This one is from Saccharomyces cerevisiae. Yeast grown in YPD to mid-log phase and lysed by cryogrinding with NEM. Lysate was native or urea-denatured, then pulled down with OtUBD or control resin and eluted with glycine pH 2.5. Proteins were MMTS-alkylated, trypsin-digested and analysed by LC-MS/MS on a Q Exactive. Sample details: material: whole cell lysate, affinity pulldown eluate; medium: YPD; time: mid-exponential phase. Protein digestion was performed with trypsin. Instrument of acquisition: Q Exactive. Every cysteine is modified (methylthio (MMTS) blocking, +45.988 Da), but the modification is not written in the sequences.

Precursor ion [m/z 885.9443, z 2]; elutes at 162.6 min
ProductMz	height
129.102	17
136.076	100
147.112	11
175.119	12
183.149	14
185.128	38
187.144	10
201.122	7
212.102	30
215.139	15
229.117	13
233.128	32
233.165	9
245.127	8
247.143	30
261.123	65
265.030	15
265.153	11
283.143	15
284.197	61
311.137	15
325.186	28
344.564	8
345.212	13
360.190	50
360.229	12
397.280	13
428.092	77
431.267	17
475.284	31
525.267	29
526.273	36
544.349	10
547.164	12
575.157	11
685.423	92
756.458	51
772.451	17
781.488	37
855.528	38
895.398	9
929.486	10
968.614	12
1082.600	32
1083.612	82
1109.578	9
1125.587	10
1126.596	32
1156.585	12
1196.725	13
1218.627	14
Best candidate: CDYFIDIVAPINLTK
Est. probability: 0.99
Mods: only the fixed ones; Bonds covered: 9 of 14; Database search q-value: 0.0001; Protein: Alpha-1,2-mannosyltransferase ALG9 (ALG9, P53868); Species: Saccharomyces cerevisiae; Observed mass: 1769.874 Da
Identified fragments: 129.102 -> y1-H2O | 136.076 -> imm Y | 147.112 -> y1 | 265.030 -> b2 | 284.197 -> IVA internal | 325.186 -> PIN internal | 428.092 -> b3 | 475.284 -> y4 | 547.164 -> a4 | 575.157 -> b4 | 685.423 -> y6 | 756.458 -> y7 | 855.528 -> y8 | 968.614 -> y9 | 1196.725 -> y11